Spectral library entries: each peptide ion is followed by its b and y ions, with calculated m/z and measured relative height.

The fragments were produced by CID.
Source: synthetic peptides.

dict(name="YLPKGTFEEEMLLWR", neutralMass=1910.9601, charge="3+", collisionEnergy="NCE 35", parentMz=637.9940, mass_to_charge=np.array([277.1547,280.1656,359.7071,361.1983,374.2074,404.2236,424.2284,474.2823,488.7497,502.3024,533.2662,553.2710,559.3239,587.3664,597.7875,626.8052,660.3715,663.3077,677.3290,705.8397,718.4069,719.8498,776.3918,807.4399,818.4136,847.4495,869.4315,936.4825,976.4921,1065.5251,1105.5347,1194.5677,1252.6030,1325.6083,1410.6722,1438.6923]), intensity=np.array([106,3,21,424,18,7,17,375,34,26,189,44,40,268,293,95,39,296,11,51,162,636,609,20,1000,74,173,67,30,32,2,44,1,15,3,4]), ion=["b2","b5 2+","y5 2+","y2","b3","b7 2+","y6 2+","y3","y7 2+","b4","b9 2+","y8 2+","b5","y4","b10 2+","y9 2+","b6","b11 2+","y10 2+","y11 2+","y5","b12 2+","b13 2+","b7","y13 2+","y6","b14 2+","b8","y7","b9","y8","b10","y9","b11","y11","b12"])

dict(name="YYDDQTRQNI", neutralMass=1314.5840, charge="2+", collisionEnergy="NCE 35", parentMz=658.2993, mass_to_charge=np.array([246.1448,316.1797,327.1339,374.2034,380.2090,442.1609,471.7012,495.2360,530.3045,535.7305,557.1878,576.7676,592.7520,631.3522,685.2464,759.4108,786.2941,874.4377,942.3952,989.4647,1070.4537,1152.5280,1184.4967]), intensity=np.array([191,291,239,115,26,271,79,15,530,154,351,110,1000,748,131,376,72,266,424,963,405,82,12]), ion=["y2","y5 2+","b2","y3","y6 2+","b3","b7 2+","y8 2+","y4","b8 2+","b4","y9 2+","b9 2+","y5","b5","y6","b6","y7","b7","y8","b8","y9","b9"])

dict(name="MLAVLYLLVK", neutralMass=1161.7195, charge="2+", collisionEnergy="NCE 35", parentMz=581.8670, mass_to_charge=np.array([245.1318,246.1812,316.1689,359.2653,415.2374,424.2862,459.8048,472.3493,528.3214,635.4127,691.3848,748.4968,804.4688,847.5651,917.5529,918.6023,1016.6213,1031.6863]), intensity=np.array([245,94,297,87,265,4,20,115,261,346,83,581,78,268,217,1000,140,69]), ion=["b2","y2","b3","y3","b4","y7 2+","y8 2+","y4","b5","y5","b6","y6","b7","y7","b8","y8","b9","y9"])

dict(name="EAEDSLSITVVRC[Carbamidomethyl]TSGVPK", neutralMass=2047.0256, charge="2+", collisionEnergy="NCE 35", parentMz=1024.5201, mass_to_charge=np.array([330.1296,343.2340,400.2554,445.1565,487.2875,502.2713,532.1885,588.3351,602.3293,645.2726,650.8408,658.8714,732.3046,748.3658,802.4454,845.3887,853.4067,859.9589,902.9409,904.4669,946.4364,951.4673,959.9988,1003.5353,1045.5048,1102.6038,1203.6514,1300.6743,1316.7355,1403.7675,1516.8516,1561.7527,1603.8835,1648.7847,1718.9105,1804.8745,1847.9531,1901.9274]), intensity=np.array([23,16,8,44,48,86,47,57,87,10,14,34,252,74,827,147,138,235,192,148,49,103,147,728,17,185,399,77,179,227,13,127,45,102,20,1000,14,12]), ion=["b3","y3","y4","b4","y5","y9 2+","b5","y6","y11 2+","b6","b12 2+","y12 2+","b7","y7","y15 2+","b8","b16 2+","y16 2+","b17 2+","y8","b9","b18 2+","y18 2+","y9","b10","y10","y11","b12","y12","y13","y14","b14","y15","b15","y16","b17","y17","b18"])

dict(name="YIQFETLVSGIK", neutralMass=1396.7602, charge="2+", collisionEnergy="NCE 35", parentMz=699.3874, mass_to_charge=np.array([260.1969,277.1547,317.2183,359.2289,404.2504,405.2133,497.2844,503.3188,552.2817,561.3137,616.4028,681.3243,717.4505,782.3719,846.4931,895.4560,993.5615,994.5244,1081.5564,1121.6201,1138.5779,1234.7042,1251.6620]), intensity=np.array([47,174,164,18,406,401,17,285,467,443,153,1000,298,80,259,155,480,686,151,403,143,36,206]), ion=["y2","b2","y3","y7 2+","y4","b3","y9 2+","y5","b4","y10 2+","y6","b5","y7","b6","y8","b7","y9","b8","b9","y10","b10","y11","b11"])

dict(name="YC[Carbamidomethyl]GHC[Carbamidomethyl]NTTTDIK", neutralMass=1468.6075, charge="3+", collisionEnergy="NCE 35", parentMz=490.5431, mass_to_charge=np.array([147.1128,188.1155,238.6394,260.1969,289.1632,324.1013,339.6098,339.6871,375.2238,381.1227,396.6313,396.7085,447.1551,476.2715,476.7238,497.6789,518.1816,545.2533,548.2028,573.7640,577.3192,605.7162,653.7794,662.2582,678.2123,678.3668,792.2552,792.4098,893.3029,952.4404,994.3506,1095.3982,1210.4252]), intensity=np.array([32,1,3,529,7,116,20,20,10,5,40,40,45,130,130,24,58,27,14,586,122,1000,268,21,42,42,40,40,23,17,6,1,3]), ion=["y1","y3 2+","y4 2+","y2","y5 2+","b2","b5 2+","y6 2+","y3","b3","b6 2+","y7 2+","b7 2+","y4","y8 2+","b8 2+","b4","y9 2+","b9 2+","y10 2+","y5","b10 2+","y11 2+","b11 2+","b5","y6","b6","y7","b7","y8","b8","b9","b10"])

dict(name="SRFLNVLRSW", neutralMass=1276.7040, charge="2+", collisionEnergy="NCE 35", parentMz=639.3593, mass_to_charge=np.array([205.0972,244.1404,292.1292,359.2057,391.2088,415.7478,444.2585,448.2303,493.7983,504.2929,537.3143,561.3143,595.8433,618.3358,660.3828,717.4042,774.4257,830.4883,887.5098,986.5894,1034.5781,1073.6215]), intensity=np.array([448,190,251,26,82,9,13,183,822,163,711,352,110,276,218,395,530,454,389,20,756,1000]), ion=["y1","b2","y2","b6 2+","b3","b7 2+","y7 2+","y3","b8 2+","b4","b9 2+","y4","y9 2+","b5","y5","b6","y6","b7","y7","b8","y8","b9"])

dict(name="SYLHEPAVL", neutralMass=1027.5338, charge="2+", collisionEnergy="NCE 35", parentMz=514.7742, mass_to_charge=np.array([231.1703,251.1026,251.1264,302.2074,333.1845,364.1741,364.1867,399.2602,399.6927,449.2269,471.2582,501.2456,528.3028,630.2882,665.3617,727.3409,778.4457,798.3781,897.4465]), intensity=np.array([66,16,16,6,1,5,5,56,56,1000,12,23,5,32,14,11,52,230,559]), ion=["y2","b2","b4 2+","y3","y6 2+","b6 2+","b3","y4","b7 2+","b8 2+","y8 2+","b4","y5","b5","y6","b6","y7","b7","b8"])

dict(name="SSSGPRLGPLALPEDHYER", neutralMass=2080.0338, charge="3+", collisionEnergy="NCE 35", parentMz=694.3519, mass_to_charge=np.array([234.1161,262.1034,302.6455,304.1616,319.1248,343.1850,360.1590,416.1776,420.2221,424.6803,467.2249,473.2067,476.7642,512.2827,529.7487,565.2673,568.8248,572.2787,604.2838,617.3511,670.3357,685.3628,719.3107,739.3859,742.3842,755.3884,807.9153,833.4390,839.4370,848.3533,881.9654,910.4761,945.4061,952.5211,953.9683,953.9921,997.5081,1023.5582,1058.4901,1129.5272,1136.6422,1233.6949,1242.6113,1362.7375,1477.7645]), intensity=np.array([1,2,15,11,2,7,20,19,3,26,43,665,38,238,128,26,110,19,86,14,15,64,74,5,19,5,17,8,3,73,19,56,1000,42,149,149,12,295,47,22,294,1,2,3,11]), ion=["y3 2+","b3","y4 2+","y2","b4","b7 2+","y5 2+","b5","b9 2+","y6 2+","y3","y7 2+","b10 2+","b11 2+","y8 2+","y9 2+","b12 2+","b6","y4","b13 2+","y11 2+","b7","y5","b15 2+","b8","y13 2+","b16 2+","y14 2+","b9","y6","y15 2+","y16 2+","y7","b10","b18 2+","y17 2+","y18 2+","b11","y8","y9","b12","b13","y10","b14","b15"])

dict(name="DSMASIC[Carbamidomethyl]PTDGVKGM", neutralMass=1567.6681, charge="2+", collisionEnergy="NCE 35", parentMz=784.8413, mass_to_charge=np.array([334.1067,335.1747,354.1733,405.1439,434.2432,482.7150,491.2646,492.1759,539.2570,582.7730,605.2599,606.2916,618.2916,681.8051,683.8118,707.3392,710.3158,727.3278,765.2906,804.3920,862.3433,963.3911,964.4227,1077.5067,1078.4180,1135.4395,1164.5387,1234.5078,1235.5759,1362.6028,1366.6163,1419.6243,1453.6484]), intensity=np.array([60,342,4,104,15,13,102,64,5,18,144,413,40,27,167,20,177,78,257,631,17,205,1000,176,118,20,358,432,283,37,4,7,1]), ion=["b3","y3","y7 2+","b4","y4","y9 2+","y5","b5","y10 2+","y11 2+","b6","y6","y12 2+","b13 2+","y13 2+","y7","b14 2+","y14 2+","b7","y8","b8","b9","y9","y10","b10","b11","y11","b12","y12","b13","y13","b14","y14"])

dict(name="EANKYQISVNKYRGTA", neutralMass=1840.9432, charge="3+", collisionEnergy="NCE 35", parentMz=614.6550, mass_to_charge=np.array([191.1026,201.0870,222.1161,248.1241,284.1479,303.6477,315.1299,348.1954,367.6770,404.2252,405.2169,424.2191,443.2249,454.7511,467.7351,498.2671,517.2693,554.8091,567.2885,574.2908,606.2882,618.8384,638.3383,695.3835,700.3701,719.8699,734.3468,764.4175,797.9205,809.4265,821.4390,826.4312,847.4308,856.9576,876.9550,908.4948,934.4629,995.5269,1033.5312,1108.6110,1147.5742,1236.6696,1275.6692,1399.7328,1438.7325]), intensity=np.array([4,9,1,4,5,10,9,47,5,56,151,6,16,91,14,337,10,101,549,15,23,44,7,202,1000,13,40,120,12,490,248,10,38,15,6,115,26,141,19,22,10,2,1,2,1]), ion=["y2","b2","b4 2+","y3","y5 2+","b5 2+","b3","y6 2+","b6 2+","y4","y7 2+","b7 2+","b4","y8 2+","b8 2+","y9 2+","b9 2+","y10 2+","y5","b10 2+","b5","y11 2+","b11 2+","y6","y12 2+","b12 2+","b6","y13 2+","b13 2+","y7","y14 2+","b14 2+","b7","y15 2+","b15 2+","y8","b8","y9","b9","y10","b10","y11","b11","y12","b12"])

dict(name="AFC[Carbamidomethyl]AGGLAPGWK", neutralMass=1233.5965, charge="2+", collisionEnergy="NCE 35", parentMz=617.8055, mass_to_charge=np.array([219.1128,333.1921,336.1974,379.1435,390.2136,393.2189,450.1806,487.2664,507.2020,508.7527,558.3035,564.2235,582.2869,671.3875,677.3076,728.4090,748.3447,785.4304,845.3975,856.4676,902.4189,1016.4982,1088.4982]), intensity=np.array([47,34,9,204,42,5,148,1000,142,729,498,53,86,80,348,206,799,516,36,335,126,174,171]), ion=["b2","y2","y6 2+","b3","y3","y8 2+","b4","y4","b5","y10 2+","y5","b6","y11 2+","y6","b7","y7","b8","y8","b9","y9","b10","y10","b11"])

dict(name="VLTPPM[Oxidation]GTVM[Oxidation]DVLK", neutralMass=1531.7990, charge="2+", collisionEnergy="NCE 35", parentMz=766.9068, mass_to_charge=np.array([260.1969,314.2074,359.2653,411.2255,411.2602,474.2922,508.3130,513.2539,561.7803,610.3067,621.3276,655.3484,660.8305,712.3698,717.3726,720.3961,813.4175,821.4437,878.4652,912.4859,1025.5006,1059.5214,1122.5533,1174.5482,1219.6061,1273.6167,1320.6538,1386.7007]), intensity=np.array([4,13,8,1,1,3,1,1,22,1000,5,5,326,3,7,4,4,3,11,2,8,2,26,4,56,7,8,10]), ion=["y2","b3","y3","y7 2+","b4","y4","b5","y9 2+","y10 2+","y11 2+","y5","b6","y12 2+","b7","y13 2+","y6","b8","y7","y8","b9","y9","b10","y10","b11","y11","b12","y12","b13"])

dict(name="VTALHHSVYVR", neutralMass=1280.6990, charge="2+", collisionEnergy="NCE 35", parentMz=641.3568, mass_to_charge=np.array([201.1234,261.6554,272.1605,274.1874,312.1792,330.1848,380.7086,385.2445,423.2350,437.2507,449.2381,504.7667,505.7802,522.3035,536.3191,541.2987,554.3009,591.8226,623.3511,659.3624,746.3944,760.4100,845.4628,897.4689,1008.5261,1010.5530,1081.5901,1107.5946,1182.6378]), intensity=np.array([7,2,27,27,13,3,33,20,39,237,274,111,217,309,137,461,51,305,1000,175,64,816,165,527,38,42,60,99,2]), ion=["b2","b5 2+","b3","y2","y5 2+","b6 2+","y6 2+","b4","b8 2+","y3","y7 2+","b9 2+","y8 2+","b5","y4","y9 2+","b10 2+","y10 2+","y5","b6","b7","y6","b8","y7","b9","y8","y9","b10","y10"])